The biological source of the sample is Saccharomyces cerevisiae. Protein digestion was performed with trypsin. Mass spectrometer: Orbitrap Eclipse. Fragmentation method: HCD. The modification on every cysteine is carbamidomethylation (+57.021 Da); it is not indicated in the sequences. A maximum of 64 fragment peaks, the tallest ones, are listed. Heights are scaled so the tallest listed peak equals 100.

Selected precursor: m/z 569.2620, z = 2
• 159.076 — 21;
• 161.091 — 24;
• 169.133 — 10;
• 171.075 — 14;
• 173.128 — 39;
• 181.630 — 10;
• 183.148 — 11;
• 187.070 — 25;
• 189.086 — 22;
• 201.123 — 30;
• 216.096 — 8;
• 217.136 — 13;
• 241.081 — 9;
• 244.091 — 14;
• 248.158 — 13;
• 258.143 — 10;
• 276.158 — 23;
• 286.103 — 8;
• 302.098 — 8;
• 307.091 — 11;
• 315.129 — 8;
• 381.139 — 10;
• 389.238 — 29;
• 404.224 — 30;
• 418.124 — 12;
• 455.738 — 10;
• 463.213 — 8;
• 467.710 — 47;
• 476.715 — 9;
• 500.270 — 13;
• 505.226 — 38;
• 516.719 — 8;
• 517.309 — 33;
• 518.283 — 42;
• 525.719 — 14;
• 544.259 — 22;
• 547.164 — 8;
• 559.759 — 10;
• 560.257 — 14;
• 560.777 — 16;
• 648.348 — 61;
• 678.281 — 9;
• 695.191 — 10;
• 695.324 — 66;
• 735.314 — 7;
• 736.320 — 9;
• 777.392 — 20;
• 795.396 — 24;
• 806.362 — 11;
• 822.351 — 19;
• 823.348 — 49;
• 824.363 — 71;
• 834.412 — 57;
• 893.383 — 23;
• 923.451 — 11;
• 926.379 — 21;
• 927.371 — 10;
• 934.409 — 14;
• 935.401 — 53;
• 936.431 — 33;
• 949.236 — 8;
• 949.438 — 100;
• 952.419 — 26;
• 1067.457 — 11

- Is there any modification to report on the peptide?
  Negative.

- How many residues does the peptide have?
  Residues: 10.

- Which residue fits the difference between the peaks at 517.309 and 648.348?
  The gap amounts to 131.039; the matching residue is methionine (M) at residue mass 131.040.

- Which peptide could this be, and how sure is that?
  STDGEMLQTR [99%]

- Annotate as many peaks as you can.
  161.091 is a2+ | 171.075 is b2-H2O+ | 189.086 is b2+ | 286.103 is b3-H2O+ | 302.098 is int DGE | 404.224 is y3+ | 517.309 is y4+ | 560.257 is precursor-H2O++ | 648.348 is y5+ | 777.392 is y6+ | 834.412 is y7+ | 949.438 is y8+

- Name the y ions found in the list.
  y3, y4, y5, y6, y7 and y8.

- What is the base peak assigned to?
  The signal at m/z 949.438 is annotated y8+: the last 8 residues (DGEMLQTR), charge 1+.

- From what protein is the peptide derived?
  NifU-like protein, mitochondrial (NFU1, P32860), residues 39 to 48.

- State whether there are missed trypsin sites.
  No.